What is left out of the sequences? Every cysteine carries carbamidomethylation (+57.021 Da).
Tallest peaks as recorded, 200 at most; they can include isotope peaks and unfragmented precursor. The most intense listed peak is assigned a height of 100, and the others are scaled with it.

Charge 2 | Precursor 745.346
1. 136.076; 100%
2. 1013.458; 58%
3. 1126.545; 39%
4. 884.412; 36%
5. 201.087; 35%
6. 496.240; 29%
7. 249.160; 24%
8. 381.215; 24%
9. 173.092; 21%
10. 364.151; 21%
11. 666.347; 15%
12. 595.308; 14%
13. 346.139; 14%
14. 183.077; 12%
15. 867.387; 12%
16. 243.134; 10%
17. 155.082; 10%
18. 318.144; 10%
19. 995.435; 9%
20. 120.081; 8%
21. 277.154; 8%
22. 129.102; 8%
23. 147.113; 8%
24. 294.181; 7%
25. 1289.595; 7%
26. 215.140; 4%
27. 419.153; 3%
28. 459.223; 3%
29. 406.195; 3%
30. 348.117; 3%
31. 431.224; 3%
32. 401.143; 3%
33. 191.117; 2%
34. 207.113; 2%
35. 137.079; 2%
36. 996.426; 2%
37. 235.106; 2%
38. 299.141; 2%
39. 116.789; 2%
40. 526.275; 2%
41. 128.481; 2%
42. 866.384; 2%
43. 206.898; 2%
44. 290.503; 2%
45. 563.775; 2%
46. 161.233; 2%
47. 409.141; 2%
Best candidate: EAYLEW(diox)AVDSFK (fairly confident, 90%)
Mods: dioxidation on W6; Molecular formula: C69H96N14O23; Theoretical neutral mass: 1488.6773 Da; Share of listed intensity explained: 86%; Bond coverage: 10 of 11; Precursor neutral mass: 1488.677 Da; Order taken from the database: E1-A2
What each peak is: 120.081 is imm(F); 129.102 is y1-H2O; 136.076 is imm(Y); 137.079 is imm(Y)+i; 147.113 is y1; 173.092 is a2; 183.077 is b2-H2O; 201.087 is b2; 207.113 is int(AY-CO); 215.140 is int(LE-CO); 235.106 is int(AY); 243.134 is int(LE); 277.154 is y2-NH3; 294.181 is y2; 346.139 is b3-H2O; 348.117 is int(EW(diox)); 364.151 is b3; 381.215 is y3; 406.195 is int(YLE); 459.223 is b4-H2O; 496.240 is y4; 563.775 is y9²⁺; 595.308 is y5; 666.347 is y6; 867.387 is y7-NH3; 884.412 is y7; 996.426 is y8-NH3; 1013.458 is y8; 1126.545 is y9; 1289.595 is y10

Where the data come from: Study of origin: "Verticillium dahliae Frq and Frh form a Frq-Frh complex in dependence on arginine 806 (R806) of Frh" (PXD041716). Sample species: Verticillium dahliae JR2. Sample conditions: strain: JR2; material: mycelium; medium: simulated xylem medium; time: 2 days; extract: GFP pull-down eluate. Enzymatic digestion was performed using trypsin. The instrument was Q Exactive HF. The software merged each recognised isotope cluster into one peak at charge 1.